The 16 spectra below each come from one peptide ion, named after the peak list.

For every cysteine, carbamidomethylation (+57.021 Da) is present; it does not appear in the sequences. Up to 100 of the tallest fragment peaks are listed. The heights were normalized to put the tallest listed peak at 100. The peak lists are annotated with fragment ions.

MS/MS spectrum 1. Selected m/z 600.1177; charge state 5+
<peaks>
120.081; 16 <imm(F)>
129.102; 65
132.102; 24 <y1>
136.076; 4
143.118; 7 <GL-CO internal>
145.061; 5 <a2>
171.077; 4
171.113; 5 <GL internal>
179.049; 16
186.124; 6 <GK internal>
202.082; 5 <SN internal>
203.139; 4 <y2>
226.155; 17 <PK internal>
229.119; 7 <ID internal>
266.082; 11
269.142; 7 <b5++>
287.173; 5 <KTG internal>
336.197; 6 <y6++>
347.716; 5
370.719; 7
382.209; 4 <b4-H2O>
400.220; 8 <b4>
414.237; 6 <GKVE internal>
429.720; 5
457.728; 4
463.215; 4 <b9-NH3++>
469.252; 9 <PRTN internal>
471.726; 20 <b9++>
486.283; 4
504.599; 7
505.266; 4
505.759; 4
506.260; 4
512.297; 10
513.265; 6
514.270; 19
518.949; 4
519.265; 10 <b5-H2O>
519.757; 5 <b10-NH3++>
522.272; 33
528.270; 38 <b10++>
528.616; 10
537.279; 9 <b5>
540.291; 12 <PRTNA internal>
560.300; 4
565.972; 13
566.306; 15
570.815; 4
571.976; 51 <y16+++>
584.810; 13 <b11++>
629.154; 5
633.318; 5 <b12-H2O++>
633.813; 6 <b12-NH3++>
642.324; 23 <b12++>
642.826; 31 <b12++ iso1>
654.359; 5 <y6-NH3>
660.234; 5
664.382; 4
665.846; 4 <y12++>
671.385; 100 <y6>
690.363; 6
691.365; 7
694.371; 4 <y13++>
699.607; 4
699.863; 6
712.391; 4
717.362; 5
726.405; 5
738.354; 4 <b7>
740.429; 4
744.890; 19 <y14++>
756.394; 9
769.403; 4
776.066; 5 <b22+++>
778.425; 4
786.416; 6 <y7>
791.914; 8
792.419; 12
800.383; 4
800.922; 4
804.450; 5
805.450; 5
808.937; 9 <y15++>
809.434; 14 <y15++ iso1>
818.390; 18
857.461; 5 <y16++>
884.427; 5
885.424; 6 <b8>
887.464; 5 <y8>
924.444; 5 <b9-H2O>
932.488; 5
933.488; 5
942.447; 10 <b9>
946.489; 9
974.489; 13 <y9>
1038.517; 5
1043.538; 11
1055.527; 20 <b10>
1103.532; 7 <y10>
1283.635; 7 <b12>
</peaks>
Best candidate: DGKVHSNFGLIDPKTGKVESTDPRTNAL (99%)
Explained intensity: 59% | Cleavages seen: 19 of 27 | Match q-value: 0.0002 | Protein: Protein 4.1 homolog isoform X1 (LOC113494423, A0A7E5VJS5) | Protein's organism: Trichoplusia ni | Order not fixed by the main ion series: D1-V4, S6-N7, K17-V18, P23-N26

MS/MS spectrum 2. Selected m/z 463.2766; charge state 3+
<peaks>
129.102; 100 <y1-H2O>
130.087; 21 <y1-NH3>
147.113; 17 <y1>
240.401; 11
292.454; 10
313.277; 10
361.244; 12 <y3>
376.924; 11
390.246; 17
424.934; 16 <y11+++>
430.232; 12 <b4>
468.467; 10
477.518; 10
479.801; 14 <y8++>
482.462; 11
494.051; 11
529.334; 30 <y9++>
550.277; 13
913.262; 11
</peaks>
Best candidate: DSKVLDQLKTLK (90%)
Explained intensity: 64% | Cleavages seen: 5 of 11 | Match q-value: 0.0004 | Protein: Uncharacterized protein LOC113494451 isoform X1 (LOC113494451, A0A7E5VJY2) | Protein's organism: Trichoplusia ni | Order not fixed by the main ion series: S2-K3, L5-K9, T10-L11

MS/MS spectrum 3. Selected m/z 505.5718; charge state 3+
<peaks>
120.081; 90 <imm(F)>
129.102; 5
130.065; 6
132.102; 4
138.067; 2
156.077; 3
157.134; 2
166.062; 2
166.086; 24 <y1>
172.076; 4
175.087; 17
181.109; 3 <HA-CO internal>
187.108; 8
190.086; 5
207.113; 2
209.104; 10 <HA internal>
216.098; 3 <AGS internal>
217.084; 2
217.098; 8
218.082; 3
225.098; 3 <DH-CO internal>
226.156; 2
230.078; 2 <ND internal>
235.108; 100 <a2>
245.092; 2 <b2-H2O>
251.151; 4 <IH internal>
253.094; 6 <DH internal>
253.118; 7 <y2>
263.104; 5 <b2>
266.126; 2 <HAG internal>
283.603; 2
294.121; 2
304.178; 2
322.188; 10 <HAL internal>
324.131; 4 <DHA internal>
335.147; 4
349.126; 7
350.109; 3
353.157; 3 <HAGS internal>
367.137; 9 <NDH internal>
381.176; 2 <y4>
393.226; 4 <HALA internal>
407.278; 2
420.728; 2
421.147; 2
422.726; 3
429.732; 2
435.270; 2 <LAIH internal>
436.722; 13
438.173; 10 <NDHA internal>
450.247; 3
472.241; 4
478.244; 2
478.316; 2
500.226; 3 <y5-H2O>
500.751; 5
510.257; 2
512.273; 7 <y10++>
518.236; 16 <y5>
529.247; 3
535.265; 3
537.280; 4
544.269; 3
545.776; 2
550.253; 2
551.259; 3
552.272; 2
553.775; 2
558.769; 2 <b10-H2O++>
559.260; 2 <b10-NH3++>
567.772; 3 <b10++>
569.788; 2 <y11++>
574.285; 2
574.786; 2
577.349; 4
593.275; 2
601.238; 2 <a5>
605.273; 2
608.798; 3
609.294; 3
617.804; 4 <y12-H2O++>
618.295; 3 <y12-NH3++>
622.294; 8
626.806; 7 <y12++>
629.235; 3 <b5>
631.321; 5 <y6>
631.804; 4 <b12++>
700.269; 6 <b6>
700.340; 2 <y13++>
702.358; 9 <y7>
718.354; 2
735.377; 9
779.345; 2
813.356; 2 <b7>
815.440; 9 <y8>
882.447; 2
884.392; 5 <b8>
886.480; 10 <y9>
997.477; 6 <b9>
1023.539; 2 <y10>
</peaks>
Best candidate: DFNDHALAIHAGSF (99%)
Explained intensity: 67% | Cleavages seen: 12 of 13 | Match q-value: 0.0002 | Protein: Zinc finger protein Xfin-like (LOC113504581, A0A7E5WRG6) | Protein's organism: Trichoplusia ni | Order not fixed by the main ion series: A11-G12

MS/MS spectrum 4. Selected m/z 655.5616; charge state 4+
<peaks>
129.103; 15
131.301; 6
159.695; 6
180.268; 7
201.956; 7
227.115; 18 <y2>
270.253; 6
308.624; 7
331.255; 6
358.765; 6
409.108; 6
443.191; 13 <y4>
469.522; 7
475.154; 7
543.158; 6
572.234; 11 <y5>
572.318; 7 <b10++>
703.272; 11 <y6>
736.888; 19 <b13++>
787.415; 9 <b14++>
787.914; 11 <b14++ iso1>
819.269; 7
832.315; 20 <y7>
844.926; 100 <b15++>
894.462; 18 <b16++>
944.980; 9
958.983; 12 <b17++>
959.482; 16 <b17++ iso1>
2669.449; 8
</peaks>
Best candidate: DSRVIVSETRTLDTDVEMESEHA (90%)
Explained intensity: 69% | Cleavages seen: 9 of 22 | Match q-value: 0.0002 | Protein: Uncharacterized protein LOC113501333 (LOC113501333, A0A7E5WC01) | Protein's organism: Trichoplusia ni | Order not fixed by the main ion series: D1-R10, T11-D13, S20-E21, H22-A23

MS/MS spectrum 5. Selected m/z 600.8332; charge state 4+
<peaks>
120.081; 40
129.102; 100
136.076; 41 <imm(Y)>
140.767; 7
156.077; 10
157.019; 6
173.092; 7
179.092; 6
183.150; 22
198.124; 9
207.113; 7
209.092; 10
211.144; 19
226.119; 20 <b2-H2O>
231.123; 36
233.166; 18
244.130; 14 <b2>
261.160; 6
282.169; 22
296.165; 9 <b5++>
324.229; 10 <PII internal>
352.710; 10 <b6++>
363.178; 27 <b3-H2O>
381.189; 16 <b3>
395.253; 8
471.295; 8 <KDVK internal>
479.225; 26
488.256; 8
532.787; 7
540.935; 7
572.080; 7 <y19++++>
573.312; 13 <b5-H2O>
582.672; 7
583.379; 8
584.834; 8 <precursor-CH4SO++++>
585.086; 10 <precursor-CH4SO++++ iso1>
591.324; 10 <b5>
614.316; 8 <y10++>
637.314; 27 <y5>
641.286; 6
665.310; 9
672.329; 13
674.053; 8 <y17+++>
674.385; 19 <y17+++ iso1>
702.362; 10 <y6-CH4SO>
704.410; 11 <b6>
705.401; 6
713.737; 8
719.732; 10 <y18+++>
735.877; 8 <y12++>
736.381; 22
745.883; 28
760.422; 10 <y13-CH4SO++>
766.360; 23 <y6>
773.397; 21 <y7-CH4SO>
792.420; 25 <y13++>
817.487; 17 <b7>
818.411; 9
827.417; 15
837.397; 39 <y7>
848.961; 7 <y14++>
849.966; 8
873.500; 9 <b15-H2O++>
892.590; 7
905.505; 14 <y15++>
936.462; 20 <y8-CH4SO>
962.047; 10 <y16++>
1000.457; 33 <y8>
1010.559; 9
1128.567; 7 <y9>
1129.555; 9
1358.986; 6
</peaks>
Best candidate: DKHPIIILKDVKYAELRAM[Oxidation]M (90%) / DKHPIIILKDVKYAELRAMM[Oxidation] (10%)
Localization is not certain.
Explained intensity: 50% | Cleavages seen: 14 of 19 | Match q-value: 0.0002 | Protein: Longitudinals lacking protein-like isoform X1 (LOC113498135, A0A7E5VZW9) | Protein's organism: Trichoplusia ni | Order not fixed by the main ion series: K9-D10, L16-M20

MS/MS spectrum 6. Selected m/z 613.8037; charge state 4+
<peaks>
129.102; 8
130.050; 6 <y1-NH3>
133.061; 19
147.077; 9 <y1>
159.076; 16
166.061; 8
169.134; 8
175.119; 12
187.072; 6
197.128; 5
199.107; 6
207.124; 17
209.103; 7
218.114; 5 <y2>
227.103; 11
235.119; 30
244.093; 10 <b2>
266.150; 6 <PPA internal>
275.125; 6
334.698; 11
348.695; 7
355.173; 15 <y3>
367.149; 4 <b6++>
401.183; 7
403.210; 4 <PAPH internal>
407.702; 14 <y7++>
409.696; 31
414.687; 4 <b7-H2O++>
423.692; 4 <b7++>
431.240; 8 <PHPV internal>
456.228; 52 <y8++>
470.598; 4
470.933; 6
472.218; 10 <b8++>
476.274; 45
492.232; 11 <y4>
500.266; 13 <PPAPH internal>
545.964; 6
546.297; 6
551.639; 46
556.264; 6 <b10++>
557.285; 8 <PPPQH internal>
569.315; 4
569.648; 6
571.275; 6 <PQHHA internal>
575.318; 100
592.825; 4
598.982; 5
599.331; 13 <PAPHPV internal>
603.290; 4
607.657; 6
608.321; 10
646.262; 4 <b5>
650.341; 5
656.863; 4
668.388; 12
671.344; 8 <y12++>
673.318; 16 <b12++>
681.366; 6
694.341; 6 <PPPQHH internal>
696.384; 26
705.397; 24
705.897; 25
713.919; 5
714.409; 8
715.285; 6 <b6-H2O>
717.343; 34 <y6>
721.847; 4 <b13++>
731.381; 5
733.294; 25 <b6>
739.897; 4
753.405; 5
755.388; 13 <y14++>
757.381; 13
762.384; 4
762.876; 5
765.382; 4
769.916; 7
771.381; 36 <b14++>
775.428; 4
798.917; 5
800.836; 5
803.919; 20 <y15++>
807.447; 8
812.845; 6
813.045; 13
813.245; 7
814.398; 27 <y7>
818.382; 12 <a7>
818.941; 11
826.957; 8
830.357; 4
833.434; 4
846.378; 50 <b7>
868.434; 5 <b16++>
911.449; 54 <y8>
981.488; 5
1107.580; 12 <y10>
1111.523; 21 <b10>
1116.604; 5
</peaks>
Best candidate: DQDMRSLPPAPHPVPPPQHHAQ (99%)
Explained intensity: 44% | Cleavages seen: 15 of 21 | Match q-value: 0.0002 | Protein: Cleavage stimulation factor subunit 2 isoform X1 (LOC113505766, A0A7E5WU60) | Protein's organism: Trichoplusia ni | Order not fixed by the main ion series: D1-Q2, D3-R5, P9-A10, P11-H12, P17-Q18

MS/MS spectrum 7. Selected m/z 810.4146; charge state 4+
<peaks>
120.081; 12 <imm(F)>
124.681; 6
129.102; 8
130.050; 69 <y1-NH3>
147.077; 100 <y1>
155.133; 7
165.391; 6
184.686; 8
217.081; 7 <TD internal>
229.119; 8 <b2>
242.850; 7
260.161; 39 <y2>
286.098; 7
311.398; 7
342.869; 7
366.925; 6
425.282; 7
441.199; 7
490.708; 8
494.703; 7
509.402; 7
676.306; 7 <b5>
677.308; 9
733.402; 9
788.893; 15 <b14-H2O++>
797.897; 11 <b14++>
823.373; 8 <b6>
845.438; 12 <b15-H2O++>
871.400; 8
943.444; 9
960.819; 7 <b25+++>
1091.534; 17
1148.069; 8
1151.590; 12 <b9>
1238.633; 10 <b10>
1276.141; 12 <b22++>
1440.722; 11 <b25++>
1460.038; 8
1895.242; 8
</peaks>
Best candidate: DLFYHFKSISPTGTITQEDIKEITDVLQ (90%)
Explained intensity: 66% | Cleavages seen: 10 of 27 | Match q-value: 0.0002 | Protein: Rho GTPase-activating protein 190 isoform X1 (LOC113498072, A0A7E5VZJ4) | Protein's organism: Trichoplusia ni | Order not fixed by the main ion series: D1-L2, F3-H5, K7-I9, P11-T14, I15-E22, I23-D25

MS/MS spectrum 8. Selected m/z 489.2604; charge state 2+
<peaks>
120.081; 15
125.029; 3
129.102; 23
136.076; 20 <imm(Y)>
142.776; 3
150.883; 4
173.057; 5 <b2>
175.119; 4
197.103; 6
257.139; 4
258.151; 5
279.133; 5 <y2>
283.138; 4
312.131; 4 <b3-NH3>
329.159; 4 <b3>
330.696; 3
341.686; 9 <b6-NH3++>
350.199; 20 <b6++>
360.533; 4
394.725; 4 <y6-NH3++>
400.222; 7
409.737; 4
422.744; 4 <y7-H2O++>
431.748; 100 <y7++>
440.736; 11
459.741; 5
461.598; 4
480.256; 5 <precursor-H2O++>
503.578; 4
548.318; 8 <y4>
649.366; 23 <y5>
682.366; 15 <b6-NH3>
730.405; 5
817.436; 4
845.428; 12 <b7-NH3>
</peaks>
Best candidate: DGRTIRYP (98%)
Explained intensity: 66% | Cleavages seen: 5 of 7 | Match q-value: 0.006 | Protein: 40S ribosomal protein S4 (LOC113495374, A0A7E5VNH5) | Protein's organism: Trichoplusia ni | Order not fixed by the main ion series: I5-R6, Y7-P8

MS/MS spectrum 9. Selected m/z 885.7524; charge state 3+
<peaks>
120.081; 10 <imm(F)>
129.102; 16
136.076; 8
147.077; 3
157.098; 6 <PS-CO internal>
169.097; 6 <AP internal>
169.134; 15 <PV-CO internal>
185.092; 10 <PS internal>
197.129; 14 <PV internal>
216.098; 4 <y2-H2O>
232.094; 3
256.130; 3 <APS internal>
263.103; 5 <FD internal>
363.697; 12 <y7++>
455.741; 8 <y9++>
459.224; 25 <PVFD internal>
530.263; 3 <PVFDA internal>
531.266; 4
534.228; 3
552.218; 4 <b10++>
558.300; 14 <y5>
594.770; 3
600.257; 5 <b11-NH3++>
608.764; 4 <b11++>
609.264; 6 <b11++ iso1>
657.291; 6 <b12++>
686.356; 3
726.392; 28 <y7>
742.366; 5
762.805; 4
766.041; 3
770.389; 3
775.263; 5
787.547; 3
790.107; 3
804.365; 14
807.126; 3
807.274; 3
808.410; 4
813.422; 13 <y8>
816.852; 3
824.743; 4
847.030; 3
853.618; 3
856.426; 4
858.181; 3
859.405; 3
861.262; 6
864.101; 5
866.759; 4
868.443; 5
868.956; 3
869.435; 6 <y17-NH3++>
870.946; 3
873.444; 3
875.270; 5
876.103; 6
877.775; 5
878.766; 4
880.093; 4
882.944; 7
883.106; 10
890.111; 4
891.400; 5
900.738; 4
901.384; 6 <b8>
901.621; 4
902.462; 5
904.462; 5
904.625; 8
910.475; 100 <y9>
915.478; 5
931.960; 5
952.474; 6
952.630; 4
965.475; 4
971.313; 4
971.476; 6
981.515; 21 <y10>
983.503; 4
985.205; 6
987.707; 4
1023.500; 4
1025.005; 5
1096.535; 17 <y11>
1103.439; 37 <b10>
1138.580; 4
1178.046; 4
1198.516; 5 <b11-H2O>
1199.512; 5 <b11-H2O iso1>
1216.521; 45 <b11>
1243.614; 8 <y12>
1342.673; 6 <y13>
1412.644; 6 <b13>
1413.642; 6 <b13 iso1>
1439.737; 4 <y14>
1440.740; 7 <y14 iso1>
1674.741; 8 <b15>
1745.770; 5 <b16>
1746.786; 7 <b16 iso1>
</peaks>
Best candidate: DSNAQRNDSDLPVFDAPSPAPRAQS (90%)
Explained intensity: 63% | Cleavages seen: 11 of 24 | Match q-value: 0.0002 | Protein: Protein purity of essence (LOC113494523, A0A7E5VK81) | Protein's organism: Trichoplusia ni | Order not fixed by the main ion series: D1-D8, S9-D10, P19-A20, P21-S25

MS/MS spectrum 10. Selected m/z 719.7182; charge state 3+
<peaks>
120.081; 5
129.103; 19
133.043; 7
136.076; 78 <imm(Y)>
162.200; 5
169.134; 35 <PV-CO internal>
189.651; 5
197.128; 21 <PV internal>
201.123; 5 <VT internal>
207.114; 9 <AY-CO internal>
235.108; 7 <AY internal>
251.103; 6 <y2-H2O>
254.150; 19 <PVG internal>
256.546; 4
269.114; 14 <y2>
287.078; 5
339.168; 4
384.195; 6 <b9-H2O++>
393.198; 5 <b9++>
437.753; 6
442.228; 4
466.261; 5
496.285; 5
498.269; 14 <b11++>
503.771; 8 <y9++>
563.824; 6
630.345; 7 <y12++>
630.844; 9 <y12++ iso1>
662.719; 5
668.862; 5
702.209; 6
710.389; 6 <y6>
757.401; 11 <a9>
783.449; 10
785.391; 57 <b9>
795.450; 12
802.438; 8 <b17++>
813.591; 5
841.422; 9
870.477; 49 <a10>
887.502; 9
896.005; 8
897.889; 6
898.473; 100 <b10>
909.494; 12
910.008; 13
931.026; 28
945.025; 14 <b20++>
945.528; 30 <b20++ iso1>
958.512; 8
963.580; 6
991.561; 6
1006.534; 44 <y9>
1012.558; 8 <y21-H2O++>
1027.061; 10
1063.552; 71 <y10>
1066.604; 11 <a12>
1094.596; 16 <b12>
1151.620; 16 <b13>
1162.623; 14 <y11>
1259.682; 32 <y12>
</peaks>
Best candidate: DGGAGRVTAIPVGPAQRLTAYS (90%)
Explained intensity: 75% | Cleavages seen: 8 of 21 | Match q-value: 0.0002 | Protein: Protein lap4 isoform X1 (LOC113496801, A0A7E5VUW9) | Protein's organism: Trichoplusia ni | Order not fixed by the main ion series: D1-A9, P14-Q16, L18-A20, Y21-S22

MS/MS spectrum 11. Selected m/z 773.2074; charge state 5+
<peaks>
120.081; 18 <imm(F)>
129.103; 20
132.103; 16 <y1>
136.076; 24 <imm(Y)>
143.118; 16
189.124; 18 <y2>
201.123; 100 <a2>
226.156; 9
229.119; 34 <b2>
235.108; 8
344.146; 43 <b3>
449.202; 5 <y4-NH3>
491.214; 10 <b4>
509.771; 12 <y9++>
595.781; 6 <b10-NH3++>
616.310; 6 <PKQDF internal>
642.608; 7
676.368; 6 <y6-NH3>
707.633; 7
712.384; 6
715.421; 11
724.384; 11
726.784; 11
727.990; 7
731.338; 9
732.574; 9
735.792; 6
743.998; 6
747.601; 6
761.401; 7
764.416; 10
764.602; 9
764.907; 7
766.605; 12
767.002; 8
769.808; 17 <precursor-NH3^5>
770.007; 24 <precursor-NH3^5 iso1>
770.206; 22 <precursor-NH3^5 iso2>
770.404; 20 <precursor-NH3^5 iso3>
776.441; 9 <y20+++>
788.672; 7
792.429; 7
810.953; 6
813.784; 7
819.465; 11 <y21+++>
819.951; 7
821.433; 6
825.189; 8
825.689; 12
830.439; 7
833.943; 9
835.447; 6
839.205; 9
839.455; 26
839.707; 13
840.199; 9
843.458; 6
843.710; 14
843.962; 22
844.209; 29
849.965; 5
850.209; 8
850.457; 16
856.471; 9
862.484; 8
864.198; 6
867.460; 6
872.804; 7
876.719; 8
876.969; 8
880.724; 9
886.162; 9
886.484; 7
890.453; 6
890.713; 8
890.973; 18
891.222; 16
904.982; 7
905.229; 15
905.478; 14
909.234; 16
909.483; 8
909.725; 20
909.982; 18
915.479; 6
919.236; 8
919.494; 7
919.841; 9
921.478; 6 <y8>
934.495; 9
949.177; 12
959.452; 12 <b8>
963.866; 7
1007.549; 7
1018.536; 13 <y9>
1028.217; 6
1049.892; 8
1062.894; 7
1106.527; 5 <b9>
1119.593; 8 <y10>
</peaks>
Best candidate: DIDFPKQDFTAQEKEALQRILKQTPNNKVYNGL (90%)
Explained intensity: 37% | Cleavages seen: 12 of 32 | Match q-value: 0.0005 | Protein: DnaJ homolog shv (LOC113493285, A0A7E5VFE9) | Protein's organism: Trichoplusia ni | Order not fixed by the main ion series: D1-I2, P5-D8, T10-Q12, K14-Q23, N26-N31

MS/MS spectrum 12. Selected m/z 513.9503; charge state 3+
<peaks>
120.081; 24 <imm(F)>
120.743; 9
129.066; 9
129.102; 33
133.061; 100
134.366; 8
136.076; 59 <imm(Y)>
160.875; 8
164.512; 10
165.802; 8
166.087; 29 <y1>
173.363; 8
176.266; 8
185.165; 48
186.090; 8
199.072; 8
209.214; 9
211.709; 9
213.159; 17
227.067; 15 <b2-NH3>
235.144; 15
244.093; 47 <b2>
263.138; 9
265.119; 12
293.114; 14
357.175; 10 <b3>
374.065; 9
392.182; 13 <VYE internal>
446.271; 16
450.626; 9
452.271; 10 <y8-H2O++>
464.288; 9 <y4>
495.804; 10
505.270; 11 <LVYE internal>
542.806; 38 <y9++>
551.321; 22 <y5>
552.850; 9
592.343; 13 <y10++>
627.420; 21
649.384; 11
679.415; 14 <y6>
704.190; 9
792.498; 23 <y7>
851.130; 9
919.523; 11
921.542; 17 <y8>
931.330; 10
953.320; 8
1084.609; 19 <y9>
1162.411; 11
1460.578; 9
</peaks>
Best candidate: DQLVYELKSKGIF (99%)
Explained intensity: 43% | Cleavages seen: 9 of 12 | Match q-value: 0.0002 | Protein: Biorientation of chromosomes in cell division protein 1-like 1 isoform X1 (LOC113494958, A0A7E5VM79) | Protein's organism: Trichoplusia ni | Order not fixed by the main ion series: D1-Q2, K10-I12

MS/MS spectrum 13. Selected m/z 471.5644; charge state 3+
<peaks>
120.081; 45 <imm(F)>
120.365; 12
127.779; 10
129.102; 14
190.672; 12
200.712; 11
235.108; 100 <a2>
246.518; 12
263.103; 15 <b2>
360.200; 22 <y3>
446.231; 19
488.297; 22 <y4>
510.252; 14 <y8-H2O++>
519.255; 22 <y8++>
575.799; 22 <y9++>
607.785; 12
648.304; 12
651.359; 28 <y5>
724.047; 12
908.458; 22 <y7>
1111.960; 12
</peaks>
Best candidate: DFLEEQYKGQR (99%)
Explained intensity: 69% | Cleavages seen: 6 of 10 | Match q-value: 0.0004 | Protein: Ferritin heavy chain (Fer1HCH, A0A7E5WTY7) | Protein's organism: Trichoplusia ni | Order not fixed by the main ion series: D1-F2, E5-Q6, G9-R11

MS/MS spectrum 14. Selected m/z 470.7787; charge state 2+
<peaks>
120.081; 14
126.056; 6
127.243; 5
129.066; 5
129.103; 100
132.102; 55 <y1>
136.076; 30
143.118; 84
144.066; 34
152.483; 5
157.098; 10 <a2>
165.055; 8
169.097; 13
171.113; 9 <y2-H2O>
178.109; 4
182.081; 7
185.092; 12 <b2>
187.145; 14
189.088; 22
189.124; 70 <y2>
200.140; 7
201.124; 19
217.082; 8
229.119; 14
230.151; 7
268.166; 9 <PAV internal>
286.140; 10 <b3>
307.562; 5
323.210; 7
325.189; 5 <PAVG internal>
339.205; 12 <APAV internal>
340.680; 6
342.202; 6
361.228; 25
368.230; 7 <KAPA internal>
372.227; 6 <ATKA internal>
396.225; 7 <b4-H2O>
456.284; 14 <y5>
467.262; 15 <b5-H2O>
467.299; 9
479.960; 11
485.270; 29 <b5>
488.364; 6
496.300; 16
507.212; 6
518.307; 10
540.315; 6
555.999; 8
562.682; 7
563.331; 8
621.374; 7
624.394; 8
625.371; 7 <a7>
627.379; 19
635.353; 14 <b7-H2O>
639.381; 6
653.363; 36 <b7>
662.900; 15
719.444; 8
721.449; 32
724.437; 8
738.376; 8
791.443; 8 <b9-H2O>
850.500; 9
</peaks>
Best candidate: [Acetyl]-AATKAPAVGI (99%)
Explained intensity: 34% | Cleavages seen: 6 of 9 | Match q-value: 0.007 | Order not fixed by the main ion series: A1-A2, K4-A5, P6-A7

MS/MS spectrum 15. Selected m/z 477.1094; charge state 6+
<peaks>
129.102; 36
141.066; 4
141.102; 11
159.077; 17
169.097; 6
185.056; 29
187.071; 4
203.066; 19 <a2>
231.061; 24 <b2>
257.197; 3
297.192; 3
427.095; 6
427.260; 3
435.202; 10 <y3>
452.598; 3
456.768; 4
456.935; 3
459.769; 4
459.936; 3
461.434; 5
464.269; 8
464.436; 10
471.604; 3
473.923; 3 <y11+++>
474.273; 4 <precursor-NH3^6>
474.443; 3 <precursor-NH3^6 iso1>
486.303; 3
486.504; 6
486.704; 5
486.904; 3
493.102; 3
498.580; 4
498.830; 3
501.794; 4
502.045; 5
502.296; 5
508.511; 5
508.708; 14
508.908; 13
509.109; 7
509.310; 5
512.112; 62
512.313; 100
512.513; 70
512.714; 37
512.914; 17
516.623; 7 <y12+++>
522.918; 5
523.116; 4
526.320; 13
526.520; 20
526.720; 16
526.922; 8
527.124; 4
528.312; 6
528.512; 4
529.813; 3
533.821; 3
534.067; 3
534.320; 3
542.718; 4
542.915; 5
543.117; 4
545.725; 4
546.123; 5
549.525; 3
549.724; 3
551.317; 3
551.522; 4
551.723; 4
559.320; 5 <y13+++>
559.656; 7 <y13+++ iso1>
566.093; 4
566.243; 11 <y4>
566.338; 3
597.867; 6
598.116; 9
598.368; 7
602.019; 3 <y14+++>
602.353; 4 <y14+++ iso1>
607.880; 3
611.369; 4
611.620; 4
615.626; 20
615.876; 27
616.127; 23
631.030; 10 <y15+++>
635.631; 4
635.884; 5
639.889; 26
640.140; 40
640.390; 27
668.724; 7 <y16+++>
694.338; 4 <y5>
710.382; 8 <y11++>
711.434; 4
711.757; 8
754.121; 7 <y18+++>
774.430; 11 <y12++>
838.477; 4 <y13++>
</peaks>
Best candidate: DDAPAKKKLSKKKLARQKEKMMRE (90%)
Explained intensity: 14% | Cleavages seen: 11 of 23 | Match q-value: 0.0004 | Protein: Large ribosomal subunit protein uL22 (LOC113503318, A0A7E5WJV7) | Protein's organism: Trichoplusia ni | Order not fixed by the main ion series: A3-K6, L14-E19, M22-E24

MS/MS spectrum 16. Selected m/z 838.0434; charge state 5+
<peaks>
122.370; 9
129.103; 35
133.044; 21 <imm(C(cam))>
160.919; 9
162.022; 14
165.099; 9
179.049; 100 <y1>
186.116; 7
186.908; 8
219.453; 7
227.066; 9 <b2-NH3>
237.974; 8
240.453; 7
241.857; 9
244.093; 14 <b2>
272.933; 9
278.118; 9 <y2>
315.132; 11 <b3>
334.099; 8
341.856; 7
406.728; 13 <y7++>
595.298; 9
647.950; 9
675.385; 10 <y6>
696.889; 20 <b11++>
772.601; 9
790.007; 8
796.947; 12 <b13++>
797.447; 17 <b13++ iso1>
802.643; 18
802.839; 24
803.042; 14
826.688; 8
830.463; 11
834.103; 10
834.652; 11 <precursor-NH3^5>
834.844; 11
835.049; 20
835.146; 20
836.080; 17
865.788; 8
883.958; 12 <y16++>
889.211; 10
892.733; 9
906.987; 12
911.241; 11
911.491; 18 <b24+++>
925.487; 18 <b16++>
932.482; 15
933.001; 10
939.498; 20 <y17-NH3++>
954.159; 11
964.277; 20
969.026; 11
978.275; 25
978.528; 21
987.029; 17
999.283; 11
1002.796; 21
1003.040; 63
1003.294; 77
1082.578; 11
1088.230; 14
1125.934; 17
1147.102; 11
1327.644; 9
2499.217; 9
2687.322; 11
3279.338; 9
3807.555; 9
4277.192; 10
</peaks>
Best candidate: DQALELRKYFKSLGAEIAEEKSPKGIEDDLHKIVGVC (90%)
Explained intensity: 29% | Cleavages seen: 11 of 36 | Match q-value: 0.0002 | Protein: Eukaryotic translation initiation factor 3 subunit M (LOC113508254, A0A7E5X1G5) | Protein's organism: Trichoplusia ni | Order not fixed by the main ion series: D1-Q2, L4-K11, S12-L13, G14-E16, I17-K21, S22-K24, G25-L30, K32-G35

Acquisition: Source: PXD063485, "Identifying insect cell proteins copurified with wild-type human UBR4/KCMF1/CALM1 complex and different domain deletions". In terms of species, the sample is from Trichoplusia ni. The sample: strain: High Five cells; material: purified recombinant human UBR4/KCMF1/CALM1 complex with copurified insect proteins; extract: HisTrap affinity and size-exclusion purification. Digest: Asp-N. Spectra were recorded on Orbitrap Exploris 480 using HCD fragmentation.